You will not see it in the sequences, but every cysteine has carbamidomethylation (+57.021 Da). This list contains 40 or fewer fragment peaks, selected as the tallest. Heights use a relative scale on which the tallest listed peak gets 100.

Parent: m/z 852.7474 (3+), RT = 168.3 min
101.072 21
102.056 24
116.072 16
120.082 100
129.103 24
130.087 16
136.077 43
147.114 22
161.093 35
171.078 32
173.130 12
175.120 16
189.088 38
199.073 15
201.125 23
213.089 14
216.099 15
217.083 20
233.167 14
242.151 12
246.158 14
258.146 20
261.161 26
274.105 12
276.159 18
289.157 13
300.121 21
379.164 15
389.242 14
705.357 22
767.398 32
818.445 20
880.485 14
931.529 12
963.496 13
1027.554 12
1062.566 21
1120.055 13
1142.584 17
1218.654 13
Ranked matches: {"TSESEIQQLTFQDFITNYIEK + a sodium ion in place of a proton (+21.982 Da) (site open)": 0.40}
Measured neutral mass: 2555.220 Da
Fragment matches: 101.072: immonium Q; 102.056: immonium E; 120.082: immonium F; 129.103: y1-H2O; 130.087: y1-NH3; 136.077: immonium Y; 147.114: y1; 161.093: a2; 171.078: b2-H2O; 189.088: b2; 199.073: int. SE-H2O; 216.099: int. TN; 217.083: int. SE; 233.167: int. FI-CO; 242.151: int. IQ; 258.146: y2-H2O; 261.161: int. FI; 276.159: y2; 300.121: b3-H2O; 379.164: int. TNY; 389.242: y3; 767.398: y6; 880.485: y7; 1027.554: y8; 1120.055: y18^2

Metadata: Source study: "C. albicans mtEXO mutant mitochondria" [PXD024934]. Source organism: Candida albicans. Recorded for this sample: material: isolated mitochondria; extract: FASP trypsin digest. Digestion: trypsin. The instrument was LTQ Orbitrap Elite, and the fragmentation method was HCD.